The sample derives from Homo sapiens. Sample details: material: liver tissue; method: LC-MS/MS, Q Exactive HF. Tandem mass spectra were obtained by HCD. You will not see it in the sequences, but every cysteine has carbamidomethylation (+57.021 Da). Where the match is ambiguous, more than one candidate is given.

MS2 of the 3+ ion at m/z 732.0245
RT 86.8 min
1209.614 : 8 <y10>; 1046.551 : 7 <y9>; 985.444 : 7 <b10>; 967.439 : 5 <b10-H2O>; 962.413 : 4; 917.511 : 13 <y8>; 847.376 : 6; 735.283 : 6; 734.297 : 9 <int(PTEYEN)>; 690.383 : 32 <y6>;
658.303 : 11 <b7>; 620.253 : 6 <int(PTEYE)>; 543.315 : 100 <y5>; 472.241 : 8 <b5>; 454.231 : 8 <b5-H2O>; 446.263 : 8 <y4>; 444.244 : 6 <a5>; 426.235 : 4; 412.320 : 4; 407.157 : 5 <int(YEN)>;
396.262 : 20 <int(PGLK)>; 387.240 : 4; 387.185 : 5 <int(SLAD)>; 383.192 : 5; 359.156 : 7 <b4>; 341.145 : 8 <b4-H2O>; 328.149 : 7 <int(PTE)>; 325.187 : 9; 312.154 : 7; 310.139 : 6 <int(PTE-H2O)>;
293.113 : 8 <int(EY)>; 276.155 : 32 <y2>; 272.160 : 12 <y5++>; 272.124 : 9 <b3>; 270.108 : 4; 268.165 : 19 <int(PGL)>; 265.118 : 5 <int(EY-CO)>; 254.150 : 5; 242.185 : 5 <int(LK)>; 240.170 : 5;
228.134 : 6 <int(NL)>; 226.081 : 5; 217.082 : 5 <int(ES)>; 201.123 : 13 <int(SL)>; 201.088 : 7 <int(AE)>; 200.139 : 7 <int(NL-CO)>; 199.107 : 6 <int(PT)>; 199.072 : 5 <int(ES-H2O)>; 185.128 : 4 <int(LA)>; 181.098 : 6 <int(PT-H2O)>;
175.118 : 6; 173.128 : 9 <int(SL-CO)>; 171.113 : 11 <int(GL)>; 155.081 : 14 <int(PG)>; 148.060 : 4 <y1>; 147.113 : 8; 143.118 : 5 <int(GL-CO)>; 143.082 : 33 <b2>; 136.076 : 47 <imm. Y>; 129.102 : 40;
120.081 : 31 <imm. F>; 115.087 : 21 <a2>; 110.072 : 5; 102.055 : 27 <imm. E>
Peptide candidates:
1. AAESLADPTEYENLFPGLKE [very high, 99%]
Calculated monoisotopic mass: 2193.0477 Da
Share of listed intensity explained: 84%
Backbone bonds with an ion: 13 of 19
Residues whose order the peaks leave open: A6-D7, P8-E10, N13-L14, G17-L18